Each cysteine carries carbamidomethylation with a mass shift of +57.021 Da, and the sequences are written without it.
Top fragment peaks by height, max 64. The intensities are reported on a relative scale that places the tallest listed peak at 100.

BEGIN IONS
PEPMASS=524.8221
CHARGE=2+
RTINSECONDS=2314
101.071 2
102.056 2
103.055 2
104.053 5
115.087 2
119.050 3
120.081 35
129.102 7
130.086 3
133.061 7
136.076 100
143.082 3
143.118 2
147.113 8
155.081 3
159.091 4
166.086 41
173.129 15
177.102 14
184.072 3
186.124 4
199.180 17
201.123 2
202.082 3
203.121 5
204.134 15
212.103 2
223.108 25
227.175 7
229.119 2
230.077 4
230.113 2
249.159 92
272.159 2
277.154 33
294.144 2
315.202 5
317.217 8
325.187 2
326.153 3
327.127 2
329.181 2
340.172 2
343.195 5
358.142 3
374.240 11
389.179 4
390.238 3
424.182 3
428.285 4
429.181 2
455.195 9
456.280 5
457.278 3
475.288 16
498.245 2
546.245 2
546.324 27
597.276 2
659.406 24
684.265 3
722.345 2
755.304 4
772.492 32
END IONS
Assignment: YIIIATGLGK
How sure: 0.99
Elemental formula: C50H85N11O13
Calculated monoisotopic mass: 1047.6328 Da
Mass error: -3.0 ppm
Matched intensity: 63%
Measured neutral mass: 1047.630 Da
Residues the ladder does not order: Y1-I2
Peak assignments:
136.076,Y immonium
249.159,a2
277.154,b2
772.492,y8
546.324,y6
659.406,y7
199.180,int II-CO
475.288,y5
204.134,y2
374.240,y4
147.113,y1
317.217,y3
227.175,int II
129.102,y1-H2O
343.195,int IATG
186.124,y2-H2O
130.086,y1-NH3
457.278,y5-H2O
390.238,b3
212.103,int ATG-H2O
230.113,int ATG
329.181,int TGLG
272.159,int TGL

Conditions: The peptides result from digestion with trypsin. Measured on Q Exactive HF (HCD).